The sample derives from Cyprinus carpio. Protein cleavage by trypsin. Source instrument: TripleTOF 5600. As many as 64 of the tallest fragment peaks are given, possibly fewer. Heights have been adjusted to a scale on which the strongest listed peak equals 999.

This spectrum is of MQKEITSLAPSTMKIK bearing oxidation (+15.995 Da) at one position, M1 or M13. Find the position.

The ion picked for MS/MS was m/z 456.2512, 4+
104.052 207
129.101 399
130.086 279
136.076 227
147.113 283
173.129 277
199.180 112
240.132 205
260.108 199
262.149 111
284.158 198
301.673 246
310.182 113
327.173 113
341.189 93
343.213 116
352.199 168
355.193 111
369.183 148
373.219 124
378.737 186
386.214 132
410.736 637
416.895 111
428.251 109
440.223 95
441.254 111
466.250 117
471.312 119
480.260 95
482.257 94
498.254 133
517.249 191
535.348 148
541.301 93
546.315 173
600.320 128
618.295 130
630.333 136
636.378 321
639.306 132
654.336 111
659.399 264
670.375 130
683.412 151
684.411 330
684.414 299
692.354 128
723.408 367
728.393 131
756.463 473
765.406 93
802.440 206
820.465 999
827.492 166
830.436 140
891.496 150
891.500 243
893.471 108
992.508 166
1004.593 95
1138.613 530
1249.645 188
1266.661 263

The observation of y7 2+ at 410.736, y6 at 723.408 and y7 at 820.465 is consistent with M13 and inconsistent with M1. The modification is placed on M13, which gives MQKEITSLAPSTM[Oxidation]KIK.

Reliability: very strong, 99%
Fragment matches:
104.052,immonium M
130.086,y1-NH3
147.113,y1
260.108,b2
310.182,y5-NH3 2+
378.737,y7-CH4SO 2+
410.736,y7 2+
466.250,b8 2+
517.249,b4
541.301,b10-H2O 2+
546.315,y10 2+
630.333,b5
636.378,y5
723.408,y6
756.463,y7-CH4SO
802.440,y7-H2O
820.465,y7
891.496,y8
1004.593,y9